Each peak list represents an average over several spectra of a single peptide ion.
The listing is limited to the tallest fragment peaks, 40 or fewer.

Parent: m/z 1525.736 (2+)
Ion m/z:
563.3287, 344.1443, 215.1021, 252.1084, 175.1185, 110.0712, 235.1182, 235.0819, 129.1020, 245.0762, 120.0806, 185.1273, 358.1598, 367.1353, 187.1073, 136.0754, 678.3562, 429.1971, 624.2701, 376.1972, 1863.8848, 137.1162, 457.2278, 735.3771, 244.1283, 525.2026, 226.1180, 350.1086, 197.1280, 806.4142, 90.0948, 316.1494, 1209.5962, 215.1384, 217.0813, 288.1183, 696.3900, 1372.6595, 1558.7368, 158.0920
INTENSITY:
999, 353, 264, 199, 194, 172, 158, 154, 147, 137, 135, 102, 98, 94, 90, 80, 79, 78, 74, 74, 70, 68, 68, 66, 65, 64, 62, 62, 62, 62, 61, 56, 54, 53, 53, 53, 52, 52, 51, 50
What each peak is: y1 (175.1185); y5 (563.3287); y6 (678.3562); y7 (735.3771); y8 (806.4142); y11 (1209.5962); y12 (1372.6595); y13 (1558.7368); y16 (1863.8848); b2 (215.1021); b3 (344.1443); b4 (457.2278); y1-NH3 (158.0920); y3-NH3 (376.1972); a2 (187.1073); a3 (316.1494); internal IA (185.1273); internal TD (217.0813); internal PH (235.1182); internal DK (244.1283); internal DE (245.0762); internal ATD (288.1183); internal DEI (358.1598); internal DEIA (429.1971); imm H (110.0712); imm F (120.0806); imm Y (136.0754)
Candidate peptides:
1. VDEIATDVDKTPHAWYFQQAGN(+0.98)GIFAR, probability 90%
Molecular formula: C138H200N36O43 | Bonds covered: 12 of 26 | Source protein: Aspartate carbamoyltransferase catalytic subunit (pyrB, P0A786) | Protein positions: 271-297 | Species: Escherichia coli

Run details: Taxon: Escherichia coli. Method used for fragmentation: HCD.